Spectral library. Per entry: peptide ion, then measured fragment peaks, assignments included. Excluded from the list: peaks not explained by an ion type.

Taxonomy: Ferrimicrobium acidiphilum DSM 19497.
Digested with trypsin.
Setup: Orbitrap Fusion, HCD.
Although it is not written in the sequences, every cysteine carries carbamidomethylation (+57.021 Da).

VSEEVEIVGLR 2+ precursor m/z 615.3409
-----
1130.604 | 44% [y10]
1043.577 | 60% [y9]
914.532 | 59% [y8]
785.489 | 74% [y7]
686.423 | 100% [y6]
606.342 | 9% [precursor-H2O++]
557.379 | 37% [y5]
445.193 | 27% [b4]
444.296 | 35% [y4]
427.184 | 10% [b4-H2O]
393.250 | 6% [y7++]
346.123 | 13% [int(SEE)]
345.225 | 30% [y3]
316.152 | 10% [b3]
298.141 | 15% [b3-H2O]
243.134 | 6% [int(EI)]
229.119 | 6% [int(EV)]
217.082 | 18% [int(SE)]
187.108 | 11% [b2]
175.118 | 9% [y1]
169.097 | 10% [b2-H2O]
159.113 | 14% [a2]
-----
Reliability: 0.99